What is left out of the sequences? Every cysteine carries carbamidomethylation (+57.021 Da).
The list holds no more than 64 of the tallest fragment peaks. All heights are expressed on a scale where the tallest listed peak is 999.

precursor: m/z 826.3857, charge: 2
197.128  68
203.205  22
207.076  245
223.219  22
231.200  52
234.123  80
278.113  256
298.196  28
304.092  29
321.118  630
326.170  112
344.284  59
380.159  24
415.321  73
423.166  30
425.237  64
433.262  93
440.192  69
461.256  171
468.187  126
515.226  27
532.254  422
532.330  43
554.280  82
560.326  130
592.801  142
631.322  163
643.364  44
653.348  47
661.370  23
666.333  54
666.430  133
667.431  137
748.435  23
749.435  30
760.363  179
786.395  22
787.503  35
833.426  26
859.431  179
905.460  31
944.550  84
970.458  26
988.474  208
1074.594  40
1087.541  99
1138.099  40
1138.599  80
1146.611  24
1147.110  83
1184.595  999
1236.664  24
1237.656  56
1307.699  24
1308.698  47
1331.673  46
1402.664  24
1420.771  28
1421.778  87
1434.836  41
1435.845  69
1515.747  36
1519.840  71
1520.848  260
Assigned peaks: [(532.254, "y4"), (631.322, "y5"), (760.363, "y6"), (859.431, "y7"), (988.474, "y8"), (1087.541, "y9"), (1184.595, "y10"), (592.801, "y10++"), (1331.673, "y11"), (666.333, "y11++"), (207.076, "b1"), (321.118, "b2"), (468.187, "b3"), (515.226, "y4-NH3"), (970.458, "y8-H2O"), (304.092, "b2-NH3"), (440.192, "a3"), (197.128, "int. PV"), (326.170, "int. PVE"), (425.237, "int. PVEV"), (554.280, "int. PVEVE"), (653.348, "int. PVEVEV")]
Likeliest peptide: [Carbamyl]-YNFPVEVEVPMER
Assignment confidence: 90%
Theoretical neutral mass: 1650.7712 Da; Mass error: -8.7 ppm; Matched intensity: 60%; Backbone bonds with an ion: 9 of 12; Organism: Homo sapiens; Residues whose order the peaks leave open: P10-R13

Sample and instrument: Material from Homo sapiens was analysed. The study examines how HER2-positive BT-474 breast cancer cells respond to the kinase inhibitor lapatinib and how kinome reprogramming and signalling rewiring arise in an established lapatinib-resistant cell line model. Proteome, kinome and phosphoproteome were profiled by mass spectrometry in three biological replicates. Sample details: strain: BT-474; material: cultured breast cancer cells; extract: full proteome, hydrophilic strong anion exchange fractionation; fraction: 18. Protein cleavage by trypsin. Fragmentation: HCD.